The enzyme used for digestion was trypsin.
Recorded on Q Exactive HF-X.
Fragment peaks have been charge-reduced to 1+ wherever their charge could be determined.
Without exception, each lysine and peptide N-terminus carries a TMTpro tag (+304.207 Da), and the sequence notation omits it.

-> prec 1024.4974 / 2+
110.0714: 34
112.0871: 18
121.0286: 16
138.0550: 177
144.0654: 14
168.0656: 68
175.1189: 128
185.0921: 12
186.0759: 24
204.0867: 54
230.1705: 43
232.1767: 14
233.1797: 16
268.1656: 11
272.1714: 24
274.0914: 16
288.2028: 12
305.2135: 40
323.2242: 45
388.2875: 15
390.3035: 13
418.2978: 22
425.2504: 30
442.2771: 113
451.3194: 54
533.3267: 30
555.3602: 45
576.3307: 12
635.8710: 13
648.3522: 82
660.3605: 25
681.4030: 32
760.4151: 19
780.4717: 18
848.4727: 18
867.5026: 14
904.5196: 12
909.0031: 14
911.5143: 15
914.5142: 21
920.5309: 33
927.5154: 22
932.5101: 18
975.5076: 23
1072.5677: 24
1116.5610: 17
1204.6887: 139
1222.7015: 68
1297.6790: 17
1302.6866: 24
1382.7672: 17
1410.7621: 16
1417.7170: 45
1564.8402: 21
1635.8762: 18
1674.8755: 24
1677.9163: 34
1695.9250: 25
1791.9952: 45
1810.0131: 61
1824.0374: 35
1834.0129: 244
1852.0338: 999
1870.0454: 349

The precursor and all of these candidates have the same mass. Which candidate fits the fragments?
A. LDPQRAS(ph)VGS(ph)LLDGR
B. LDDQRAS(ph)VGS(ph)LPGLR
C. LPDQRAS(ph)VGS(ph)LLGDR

Best fit: B
b and y ions matched in the spectrum: 3 for A, 8 for B and 2 for C.

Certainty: 99%
Assignments:
112.0871,imm. R-NH3
175.1189,y1
288.2028,y2
305.2135,intact tag
390.3035,a1
418.2978,b1
425.2504,y4-NH3
442.2771,y4
533.3267,b2
555.3602,y5
648.3522,b3
681.4030,y7-H3PO4
780.4717,y8-H3PO4
904.5196,a5
932.5101,b5
975.5076,precursor-H3PO4^2
1072.5677,b7-H3PO4